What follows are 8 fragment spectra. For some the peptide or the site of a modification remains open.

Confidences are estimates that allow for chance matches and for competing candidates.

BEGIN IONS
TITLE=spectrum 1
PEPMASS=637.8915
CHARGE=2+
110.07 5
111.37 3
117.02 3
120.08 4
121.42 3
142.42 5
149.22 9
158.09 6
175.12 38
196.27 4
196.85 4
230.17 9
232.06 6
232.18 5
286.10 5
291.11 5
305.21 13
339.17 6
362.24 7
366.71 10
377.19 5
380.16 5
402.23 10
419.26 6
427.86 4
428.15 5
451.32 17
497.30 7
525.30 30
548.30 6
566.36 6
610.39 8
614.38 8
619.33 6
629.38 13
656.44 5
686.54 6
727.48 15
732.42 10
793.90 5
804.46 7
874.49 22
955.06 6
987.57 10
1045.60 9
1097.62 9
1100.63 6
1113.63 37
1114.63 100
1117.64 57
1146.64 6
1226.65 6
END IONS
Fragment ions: 158.09 = y1-NH3 | 175.12 = y1 | 305.21 = tag ion | 419.26 = b1 | 548.30 = b2 | 619.33 = b3 | 629.38 = parent-NH3++ | 656.44 = y6 | 727.48 = y7 | 732.42 = b4 | 874.49 = b6 | 987.57 = b7
Ranked matches:
- (tmtpro)-NEALAALLR - 0.95

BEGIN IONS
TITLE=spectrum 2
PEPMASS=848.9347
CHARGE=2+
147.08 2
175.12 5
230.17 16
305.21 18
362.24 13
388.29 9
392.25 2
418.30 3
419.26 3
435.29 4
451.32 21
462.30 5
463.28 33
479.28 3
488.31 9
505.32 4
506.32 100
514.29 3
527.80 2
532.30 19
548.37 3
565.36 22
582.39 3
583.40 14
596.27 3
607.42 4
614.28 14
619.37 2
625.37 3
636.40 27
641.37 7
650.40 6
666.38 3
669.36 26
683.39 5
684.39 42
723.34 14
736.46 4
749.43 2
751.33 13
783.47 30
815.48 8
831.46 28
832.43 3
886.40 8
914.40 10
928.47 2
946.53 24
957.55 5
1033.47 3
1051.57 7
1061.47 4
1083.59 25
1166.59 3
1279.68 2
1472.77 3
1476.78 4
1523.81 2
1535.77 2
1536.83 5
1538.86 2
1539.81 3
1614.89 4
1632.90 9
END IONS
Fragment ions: no ion series assigned
Ranked matches: no peptide assigned

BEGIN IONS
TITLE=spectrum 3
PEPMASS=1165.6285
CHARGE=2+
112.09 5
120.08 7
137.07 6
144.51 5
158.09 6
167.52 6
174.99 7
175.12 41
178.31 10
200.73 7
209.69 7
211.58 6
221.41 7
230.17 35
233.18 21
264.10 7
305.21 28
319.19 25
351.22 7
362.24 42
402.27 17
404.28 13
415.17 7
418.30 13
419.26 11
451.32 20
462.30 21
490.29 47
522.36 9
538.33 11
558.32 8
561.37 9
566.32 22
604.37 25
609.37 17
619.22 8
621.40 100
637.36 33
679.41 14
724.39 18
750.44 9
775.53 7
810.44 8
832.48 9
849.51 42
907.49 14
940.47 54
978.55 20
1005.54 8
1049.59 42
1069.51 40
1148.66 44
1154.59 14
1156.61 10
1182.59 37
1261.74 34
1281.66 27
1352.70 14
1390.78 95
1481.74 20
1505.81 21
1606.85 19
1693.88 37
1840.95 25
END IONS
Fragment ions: no ion series assigned
Ranked matches: unidentified

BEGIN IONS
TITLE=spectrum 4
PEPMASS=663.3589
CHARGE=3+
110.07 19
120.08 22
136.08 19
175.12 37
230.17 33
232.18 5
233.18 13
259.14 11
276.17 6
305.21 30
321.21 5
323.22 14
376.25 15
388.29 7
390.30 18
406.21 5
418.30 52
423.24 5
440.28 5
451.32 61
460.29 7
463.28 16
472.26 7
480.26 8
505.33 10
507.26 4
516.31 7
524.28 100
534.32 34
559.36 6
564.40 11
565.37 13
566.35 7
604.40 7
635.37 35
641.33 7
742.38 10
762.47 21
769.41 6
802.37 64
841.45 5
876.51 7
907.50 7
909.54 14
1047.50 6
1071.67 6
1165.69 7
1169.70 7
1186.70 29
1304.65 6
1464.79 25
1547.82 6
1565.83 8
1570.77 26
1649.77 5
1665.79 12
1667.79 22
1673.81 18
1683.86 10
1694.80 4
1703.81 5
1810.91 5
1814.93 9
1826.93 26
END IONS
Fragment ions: 120.08 = imm. F | 136.08 = imm. Y | 175.12 = y1 | 259.14 = y2-NH3 | 276.17 = y2 | 305.21 = tag ion | 390.30 = a1 | 406.21 = y3-NH3 | 418.30 = b1 | 423.24 = y3 | 505.33 = b2 | 507.26 = y4-NH3 | 524.28 = y4 | 1464.79 = b8 | 1547.82 = b9-H2O | 1565.83 = b9 | 1570.77 = y11
Ranked matches:
- [+304.2071]-LSC[+45.9877]K[+304.2071]ASGYTFTR - 0.75
- another sequence or form - 0.25

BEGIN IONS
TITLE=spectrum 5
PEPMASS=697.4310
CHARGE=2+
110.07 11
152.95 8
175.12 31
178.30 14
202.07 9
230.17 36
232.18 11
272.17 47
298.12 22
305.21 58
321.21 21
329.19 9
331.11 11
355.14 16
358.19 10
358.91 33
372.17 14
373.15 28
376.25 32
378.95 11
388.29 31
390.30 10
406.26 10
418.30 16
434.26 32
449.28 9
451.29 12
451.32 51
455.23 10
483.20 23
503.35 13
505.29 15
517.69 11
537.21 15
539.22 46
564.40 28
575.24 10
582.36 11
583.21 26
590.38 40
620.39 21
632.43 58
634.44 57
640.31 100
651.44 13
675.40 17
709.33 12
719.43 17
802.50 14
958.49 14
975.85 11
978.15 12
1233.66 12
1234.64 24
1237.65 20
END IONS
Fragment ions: no ion series assigned
Ranked matches: none found

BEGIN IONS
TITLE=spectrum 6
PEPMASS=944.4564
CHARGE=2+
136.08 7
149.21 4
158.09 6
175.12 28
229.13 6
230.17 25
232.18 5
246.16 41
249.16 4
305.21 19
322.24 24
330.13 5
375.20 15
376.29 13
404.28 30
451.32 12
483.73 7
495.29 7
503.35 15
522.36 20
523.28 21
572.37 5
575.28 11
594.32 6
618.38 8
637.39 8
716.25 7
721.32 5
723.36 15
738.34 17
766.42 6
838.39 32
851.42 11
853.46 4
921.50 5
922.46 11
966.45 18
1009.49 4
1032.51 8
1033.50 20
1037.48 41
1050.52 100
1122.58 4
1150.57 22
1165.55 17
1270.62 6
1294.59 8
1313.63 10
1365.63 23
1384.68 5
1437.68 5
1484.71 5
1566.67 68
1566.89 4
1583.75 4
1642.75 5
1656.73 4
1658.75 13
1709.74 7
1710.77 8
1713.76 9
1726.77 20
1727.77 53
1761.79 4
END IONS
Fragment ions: no ion series assigned
Ranked matches: none found

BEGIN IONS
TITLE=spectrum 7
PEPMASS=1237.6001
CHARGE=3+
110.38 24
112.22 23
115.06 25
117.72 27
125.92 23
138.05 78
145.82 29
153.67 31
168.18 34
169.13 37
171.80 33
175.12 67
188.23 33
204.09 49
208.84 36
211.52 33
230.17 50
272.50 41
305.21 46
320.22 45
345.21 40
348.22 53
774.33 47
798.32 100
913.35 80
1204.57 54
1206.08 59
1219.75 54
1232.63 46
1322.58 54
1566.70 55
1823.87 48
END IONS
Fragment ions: no ion series assigned
Ranked matches: unidentified

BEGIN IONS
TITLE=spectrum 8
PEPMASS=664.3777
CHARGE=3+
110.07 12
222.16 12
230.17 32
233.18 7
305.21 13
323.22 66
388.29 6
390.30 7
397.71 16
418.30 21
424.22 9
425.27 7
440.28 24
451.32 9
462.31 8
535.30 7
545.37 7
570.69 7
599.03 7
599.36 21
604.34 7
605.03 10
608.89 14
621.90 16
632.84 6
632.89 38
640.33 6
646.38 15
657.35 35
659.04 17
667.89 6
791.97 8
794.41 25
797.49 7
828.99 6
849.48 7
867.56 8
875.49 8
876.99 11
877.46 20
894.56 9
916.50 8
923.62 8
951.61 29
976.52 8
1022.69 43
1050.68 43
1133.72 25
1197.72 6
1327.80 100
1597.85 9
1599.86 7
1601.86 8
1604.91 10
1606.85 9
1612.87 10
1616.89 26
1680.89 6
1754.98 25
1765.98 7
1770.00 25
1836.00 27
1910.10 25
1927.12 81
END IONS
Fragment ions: no ion series assigned
Ranked matches: none found

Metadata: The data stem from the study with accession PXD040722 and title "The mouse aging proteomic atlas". Source organism: Mus musculus. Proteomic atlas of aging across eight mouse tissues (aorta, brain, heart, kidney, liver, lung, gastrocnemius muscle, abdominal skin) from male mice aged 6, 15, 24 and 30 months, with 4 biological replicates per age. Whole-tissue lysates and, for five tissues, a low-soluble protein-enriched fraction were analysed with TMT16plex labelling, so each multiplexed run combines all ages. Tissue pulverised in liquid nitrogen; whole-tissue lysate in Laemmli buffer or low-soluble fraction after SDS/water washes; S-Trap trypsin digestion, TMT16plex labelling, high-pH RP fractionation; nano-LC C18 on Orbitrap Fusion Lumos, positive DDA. Cleaved with trypsin. Spectra were acquired on Orbitrap Fusion Lumos.